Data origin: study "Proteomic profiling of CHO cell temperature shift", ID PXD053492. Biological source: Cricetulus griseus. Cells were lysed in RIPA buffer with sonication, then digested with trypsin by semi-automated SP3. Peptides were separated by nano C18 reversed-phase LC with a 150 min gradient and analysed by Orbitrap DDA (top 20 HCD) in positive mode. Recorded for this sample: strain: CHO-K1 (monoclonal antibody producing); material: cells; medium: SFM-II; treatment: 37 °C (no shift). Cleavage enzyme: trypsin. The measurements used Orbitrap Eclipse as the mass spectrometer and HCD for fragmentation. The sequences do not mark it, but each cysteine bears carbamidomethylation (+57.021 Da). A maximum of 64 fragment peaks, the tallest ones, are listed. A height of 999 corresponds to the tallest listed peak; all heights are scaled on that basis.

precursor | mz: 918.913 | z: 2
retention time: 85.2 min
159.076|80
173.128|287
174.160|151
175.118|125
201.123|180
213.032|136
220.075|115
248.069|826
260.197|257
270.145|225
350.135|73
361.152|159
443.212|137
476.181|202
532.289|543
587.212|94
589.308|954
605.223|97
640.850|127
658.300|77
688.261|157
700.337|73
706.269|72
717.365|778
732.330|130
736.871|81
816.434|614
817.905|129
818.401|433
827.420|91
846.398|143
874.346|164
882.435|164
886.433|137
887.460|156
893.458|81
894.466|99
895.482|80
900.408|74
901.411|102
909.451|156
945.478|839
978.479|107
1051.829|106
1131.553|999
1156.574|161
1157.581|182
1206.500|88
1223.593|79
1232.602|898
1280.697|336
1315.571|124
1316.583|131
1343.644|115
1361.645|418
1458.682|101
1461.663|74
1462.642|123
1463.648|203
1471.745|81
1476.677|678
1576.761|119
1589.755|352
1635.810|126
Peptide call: SCLDETWEVQGPPYR
Probability: 0.99
Alternatives: none
Modified residues: only the fixed ones
Molecular formula: C80H117N21O27S
Backbone bonds with an ion: 11 of 14
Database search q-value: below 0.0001
Order not fixed by the main ion series: S1-C2, P12-Y14
Ions assigned: 175.118 [y1+], 220.075 [a2+], 248.069 [b2+], 361.152 [b3+], 476.181 [b4+], 532.289 [y4+], 587.212 [b5-H2O+], 589.308 [y5+], 605.223 [b5+], 688.261 [b6-H2O+], 700.337 [y6-NH3+], 706.269 [b6+], 717.365 [y6+], 816.434 [y7+], 945.478 [y8+], 1131.553 [y9+], 1232.602 [y10+], 1343.644 [y11-H2O+], 1361.645 [y11+], 1476.677 [y12+], 1589.755 [y13+]